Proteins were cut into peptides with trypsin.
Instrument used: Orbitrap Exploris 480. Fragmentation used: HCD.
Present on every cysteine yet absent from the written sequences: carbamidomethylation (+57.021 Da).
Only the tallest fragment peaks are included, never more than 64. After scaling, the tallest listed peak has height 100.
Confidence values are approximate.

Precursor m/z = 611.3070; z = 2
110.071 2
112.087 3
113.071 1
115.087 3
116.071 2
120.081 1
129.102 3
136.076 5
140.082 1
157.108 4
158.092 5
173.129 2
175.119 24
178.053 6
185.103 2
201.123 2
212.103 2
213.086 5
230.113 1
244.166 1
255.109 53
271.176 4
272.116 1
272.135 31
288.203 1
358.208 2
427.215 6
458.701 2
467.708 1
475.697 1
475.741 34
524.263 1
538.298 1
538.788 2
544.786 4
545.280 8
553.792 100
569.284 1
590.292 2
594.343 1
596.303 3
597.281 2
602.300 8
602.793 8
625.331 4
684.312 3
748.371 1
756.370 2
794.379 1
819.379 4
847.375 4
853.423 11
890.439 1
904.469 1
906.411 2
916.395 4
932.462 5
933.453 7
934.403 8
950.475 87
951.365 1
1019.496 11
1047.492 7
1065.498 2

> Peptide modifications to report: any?
None.

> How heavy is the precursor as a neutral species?
It is 1220.599 Da, since (m/z − 1.00728) × 2 gives that value.

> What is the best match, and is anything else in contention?
DRPPMSYSLR (prob. 0.99)

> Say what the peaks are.
y1 (175.119); y2 (288.203); y4 (538.298); y5 (625.331); y6 (756.370); y7 (853.423); y7^2 (427.215); y8 (950.475); y8^2 (475.741); y9^2 (553.792); b2 (272.135); b5 (597.281); b6 (684.312); b7 (847.375); b8 (934.403); b8^2 (467.708); b9 (1047.492); y1-H2O (157.108); y1-NH3 (158.092); y2-NH3 (271.176); y3-NH3 (358.208); y8-H2O (932.462); y8-NH3 (933.453); y9-H2O^2 (544.786); y9-NH3^2 (545.280); b2-NH3 (255.109); b8-H2O (916.395); b8-H2O^2 (458.701); a5 (569.284); a7 (819.379); a8 (906.411); a9 (1019.496); precursor-H2O^2 (602.300); precursor-NH3^2 (602.793); int(SL-CO) (173.129); int(SL) (201.123); imm. R-NH3 (112.087); imm. Y (136.076)

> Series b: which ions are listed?
b2, b5, b6, b7, b8 and b9.

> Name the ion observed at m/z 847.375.
m/z 847.375 corresponds to b7, i.e. the first 7 residues (DRPPMSY), charge 1+.

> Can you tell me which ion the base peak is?
Peak at m/z 553.792, assigned y9^2: the last 9 residues (RPPMSYSLR), charge 2+.